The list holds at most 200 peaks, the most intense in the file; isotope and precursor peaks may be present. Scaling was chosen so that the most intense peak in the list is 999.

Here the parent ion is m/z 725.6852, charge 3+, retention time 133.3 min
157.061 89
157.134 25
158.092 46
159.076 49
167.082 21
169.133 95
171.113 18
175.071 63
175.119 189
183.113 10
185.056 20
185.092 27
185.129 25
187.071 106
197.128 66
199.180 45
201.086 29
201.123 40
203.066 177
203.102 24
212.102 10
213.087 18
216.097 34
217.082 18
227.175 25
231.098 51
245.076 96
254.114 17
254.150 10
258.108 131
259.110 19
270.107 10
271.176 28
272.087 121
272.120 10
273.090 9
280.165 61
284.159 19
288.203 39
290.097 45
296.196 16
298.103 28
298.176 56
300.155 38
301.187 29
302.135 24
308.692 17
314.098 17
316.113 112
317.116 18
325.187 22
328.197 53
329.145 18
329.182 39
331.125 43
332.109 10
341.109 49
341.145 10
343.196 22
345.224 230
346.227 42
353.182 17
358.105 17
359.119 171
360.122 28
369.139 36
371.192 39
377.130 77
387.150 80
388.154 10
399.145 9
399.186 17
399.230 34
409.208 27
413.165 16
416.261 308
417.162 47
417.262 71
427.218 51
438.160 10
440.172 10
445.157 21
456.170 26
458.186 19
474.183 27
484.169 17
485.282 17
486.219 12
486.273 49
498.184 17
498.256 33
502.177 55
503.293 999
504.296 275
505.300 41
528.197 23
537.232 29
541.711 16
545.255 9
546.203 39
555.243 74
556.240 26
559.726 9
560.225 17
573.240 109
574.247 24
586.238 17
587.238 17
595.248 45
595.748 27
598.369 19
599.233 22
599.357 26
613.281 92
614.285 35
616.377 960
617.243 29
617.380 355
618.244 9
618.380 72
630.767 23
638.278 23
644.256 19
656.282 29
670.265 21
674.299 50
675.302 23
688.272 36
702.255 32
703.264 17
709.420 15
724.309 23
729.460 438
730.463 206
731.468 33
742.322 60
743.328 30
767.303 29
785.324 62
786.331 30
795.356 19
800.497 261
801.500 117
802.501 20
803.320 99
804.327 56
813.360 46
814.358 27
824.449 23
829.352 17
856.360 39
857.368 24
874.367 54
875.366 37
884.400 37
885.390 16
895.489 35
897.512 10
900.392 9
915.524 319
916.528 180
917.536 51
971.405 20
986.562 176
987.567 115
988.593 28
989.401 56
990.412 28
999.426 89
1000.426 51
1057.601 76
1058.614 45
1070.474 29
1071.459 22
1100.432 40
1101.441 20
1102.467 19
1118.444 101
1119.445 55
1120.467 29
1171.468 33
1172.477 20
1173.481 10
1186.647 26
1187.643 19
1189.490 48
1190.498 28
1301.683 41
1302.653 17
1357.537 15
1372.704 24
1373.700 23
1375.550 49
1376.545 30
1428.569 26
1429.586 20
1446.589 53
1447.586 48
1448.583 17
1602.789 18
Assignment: SDSSPVTEADEAADALISAGLR (very strong)
PTMs: none
Chemical formula: C89H147N25O38
Share of listed intensity explained: 80%
Backbone bonds with an ion: 19 of 21
Protein: 3'(2'),5'-bisphosphate nucleotidase CysQ (cysQ, Q5LWI1)
Location: 36-57
Taxon: Ruegeria pomeroyi
Observed mass: 2174.034 Da
Stretches of unproven order: S1-D2, A9-D10
Assignments: y1 (175.119); y2 (288.203); y3 (345.224); y4 (416.261); y5 (503.293); y6 (616.377); y6^2+ (308.692); y7 (729.460); y8 (800.497); y9 (915.524); y10 (986.562); y11 (1057.601); y12 (1186.647); y14 (1372.704); y16 (1602.789); b2 (203.066); b3 (290.097); b4 (377.130); b5 (474.183); b7 (674.299); b10 (989.401); b11 (1118.444); b12 (1189.490); b14 (1375.550); b15 (1446.589); y1-17 (158.092); y2-17 (271.176); y3-17 (328.197); y4-17 (399.230); y5-18 (485.282); y6-18 (598.369); y6-17 (599.357); y9-18 (897.512); b2-18 (185.056); b3-18 (272.087); b4-18 (359.119); b5-18 (456.170); b6-18 (555.243); b7-18 (656.282); b8-18 (785.324); b9-18 (856.360); b11-18 (1100.432); b12-18 (1171.468); b14-18 (1357.537); b15-18 (1428.569); a2 (175.071); AL-28 internal (157.134); SA internal (159.076); SP-18 internal (167.082); PV-28 internal (169.133); GL internal (171.113); VT-18 internal (183.113); SP internal (185.092); AL internal (185.129); AD internal (187.071); PV internal (197.128); LI-28 internal (199.180); EA internal (201.086); VT internal (201.123); TE-28 internal (203.102); TE-18 internal (213.087); SAG internal (216.097); DE-28 internal (217.082); LI internal (227.175); TE internal (231.098); DE internal (245.076); AAD internal (258.108); PVT-18 internal (280.165); SPV internal (284.159); EAD-18 internal (298.103); PVT internal (298.176); DAL internal (300.155); TEA internal (302.135); EAD internal (316.113); AADA internal (329.145); ISAG internal (329.182); SSPV internal (371.192); DSSP internal (387.150); TEAD internal (417.162); PVTE internal (427.218); EADE internal (445.157); PVTEA internal (498.256); PVTEAD internal (613.281); AAD internal isotope (259.110); b3-18 isotope (273.090); EAD internal isotope (317.116); y3 isotope (346.227); b4-18 isotope (360.122); DSSP internal isotope (388.154); y4 isotope (417.262); y5 isotope (504.296); y5 2nd isotope (505.300); PVTEAD internal isotope (614.285); y6 isotope (617.380); y6 2nd isotope (618.380); b7 isotope (675.302); y7 isotope (730.463); y7 2nd isotope (731.468); b8-18 isotope (786.331); y8 isotope (801.500); y8 2nd isotope (802.501); b9-18 isotope (857.368); y9 isotope (916.528); y9 2nd isotope (917.536); y10 isotope (987.567); b10 isotope (990.412); y11 isotope (1058.614); b11-18 isotope (1101.441); b11 isotope (1119.445); b12-18 isotope (1172.477); b12-18 2nd isotope (1173.481); y12 isotope (1187.643); b12 isotope (1190.498); y14 isotope (1373.700); b14 isotope (1376.545); b15 isotope (1447.586); b15 2nd isotope (1448.583)

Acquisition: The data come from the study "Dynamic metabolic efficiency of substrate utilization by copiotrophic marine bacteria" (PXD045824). Species listed for the study: Alteromonas macleodii and Ruegeria pomeroyi DSS-3. Recorded for this sample: strain: DSS-3; material: cells; medium: acetate. Digestion protease: trypsin. Instrument: Orbitrap Fusion.